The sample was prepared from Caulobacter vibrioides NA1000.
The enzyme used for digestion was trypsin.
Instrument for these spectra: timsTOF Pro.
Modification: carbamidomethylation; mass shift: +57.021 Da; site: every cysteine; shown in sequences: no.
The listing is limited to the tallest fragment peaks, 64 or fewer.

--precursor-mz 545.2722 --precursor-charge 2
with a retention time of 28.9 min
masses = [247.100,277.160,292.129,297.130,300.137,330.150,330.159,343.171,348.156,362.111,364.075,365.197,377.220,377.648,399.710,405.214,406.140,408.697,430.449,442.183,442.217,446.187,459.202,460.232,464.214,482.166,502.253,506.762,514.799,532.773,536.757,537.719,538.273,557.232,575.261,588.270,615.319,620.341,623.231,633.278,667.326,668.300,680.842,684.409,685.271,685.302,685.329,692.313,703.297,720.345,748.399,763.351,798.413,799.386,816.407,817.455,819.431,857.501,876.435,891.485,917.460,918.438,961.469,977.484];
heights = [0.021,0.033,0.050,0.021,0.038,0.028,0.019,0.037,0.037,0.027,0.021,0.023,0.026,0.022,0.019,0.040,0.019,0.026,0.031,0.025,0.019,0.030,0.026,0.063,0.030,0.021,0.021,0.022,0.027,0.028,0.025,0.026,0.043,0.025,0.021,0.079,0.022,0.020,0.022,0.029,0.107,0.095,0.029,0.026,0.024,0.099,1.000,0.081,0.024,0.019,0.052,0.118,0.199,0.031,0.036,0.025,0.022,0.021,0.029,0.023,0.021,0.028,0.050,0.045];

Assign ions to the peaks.
292.129 = b3; 343.171 = y5^2; 348.156 = internal PSY; 377.220 = a4; 399.710 = y6^2; 405.214 = b4; 536.757 = prec-NH3^2; 588.270 = y4; 667.326 = y5-H2O; 668.300 = y5-NH3; 685.329 = y5; 798.413 = y6; 961.469 = y7

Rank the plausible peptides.
GAYLPSYYR 0.99

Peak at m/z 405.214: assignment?
The peak at m/z 405.214 is the ion b4, which here means the first 4 residues (GAYL), charge 1+.